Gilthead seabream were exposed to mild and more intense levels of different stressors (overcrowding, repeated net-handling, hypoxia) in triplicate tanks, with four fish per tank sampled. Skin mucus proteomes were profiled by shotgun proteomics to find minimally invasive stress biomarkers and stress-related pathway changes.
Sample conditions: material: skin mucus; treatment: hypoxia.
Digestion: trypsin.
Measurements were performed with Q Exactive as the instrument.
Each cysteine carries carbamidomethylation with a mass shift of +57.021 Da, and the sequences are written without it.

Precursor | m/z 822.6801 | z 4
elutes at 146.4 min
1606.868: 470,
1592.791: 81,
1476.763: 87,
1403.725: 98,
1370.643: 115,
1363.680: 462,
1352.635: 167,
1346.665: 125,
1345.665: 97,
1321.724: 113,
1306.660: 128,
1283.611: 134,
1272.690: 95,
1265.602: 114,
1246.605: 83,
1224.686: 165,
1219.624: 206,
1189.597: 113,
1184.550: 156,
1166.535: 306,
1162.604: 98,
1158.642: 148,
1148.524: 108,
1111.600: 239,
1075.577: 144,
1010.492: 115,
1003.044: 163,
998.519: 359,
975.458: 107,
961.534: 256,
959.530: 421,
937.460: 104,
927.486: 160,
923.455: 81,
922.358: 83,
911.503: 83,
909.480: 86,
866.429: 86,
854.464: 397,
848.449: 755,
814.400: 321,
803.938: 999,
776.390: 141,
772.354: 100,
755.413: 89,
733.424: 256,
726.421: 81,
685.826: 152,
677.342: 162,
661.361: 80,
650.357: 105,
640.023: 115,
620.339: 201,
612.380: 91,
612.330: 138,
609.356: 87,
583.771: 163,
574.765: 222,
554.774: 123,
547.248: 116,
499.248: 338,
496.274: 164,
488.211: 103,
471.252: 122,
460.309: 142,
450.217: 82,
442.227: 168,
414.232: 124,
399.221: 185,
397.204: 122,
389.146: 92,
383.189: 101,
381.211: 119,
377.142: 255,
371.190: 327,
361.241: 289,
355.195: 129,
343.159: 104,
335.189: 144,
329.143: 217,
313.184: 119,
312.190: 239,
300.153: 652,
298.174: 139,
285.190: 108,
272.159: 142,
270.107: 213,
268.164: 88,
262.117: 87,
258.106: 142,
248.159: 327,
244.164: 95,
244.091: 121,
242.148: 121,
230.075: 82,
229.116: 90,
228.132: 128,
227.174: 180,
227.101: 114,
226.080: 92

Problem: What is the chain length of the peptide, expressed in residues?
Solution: 32 residues in total.

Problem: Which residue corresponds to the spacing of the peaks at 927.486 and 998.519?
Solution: The gap amounts to 71.033; the matching residue is alanine (A) at residue mass 71.037.

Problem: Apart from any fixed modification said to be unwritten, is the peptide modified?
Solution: Nope.

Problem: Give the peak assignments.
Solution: 248.159 y(2) | 335.189 y(3) | 450.217 y(4) | 677.342 y(6) | 814.400 y(7) | 927.486 y(8) | 998.519 y(9) | 1111.600 y(10) | 1224.686 y(11) | 755.413 y(14)^2 | 1606.868 y(15) | 803.938 y(15)^2 | 854.464 y(16)^2 | 959.530 y(18)^2 | 640.023 y(18)^3 | 1003.044 y(19)^2 | 227.174 b(2) | 650.357 b(6) | 866.429 b(8) | 923.455 b(9) | 1010.492 b(10) | 1184.550 b(12) | 1283.611 b(13) | 1370.643 b(14) | 685.826 b(14)^2 | 909.480 y(8)-18 | 496.274 b(5)-17 | 1166.535 b(12)-18 | 583.771 b(12)-18^2 | 1265.602 b(13)-18 | 1352.635 b(14)-18 | 270.107 int. PGD | 272.159 int. LGT | 298.174 int. SPL | 312.190 int. PLT | 343.159 int. NID | 371.190 int. SVSP | 383.189 int. PGDL | 399.221 int. SPLT | 609.356 int. PGDLLI

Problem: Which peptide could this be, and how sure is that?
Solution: LLGTQHSEGSSSVSPLTPGDLLIALHNIDSTK (confidence 99%)

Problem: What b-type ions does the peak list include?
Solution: b2, b6, b8, b9, b10, b12, b13 and b14.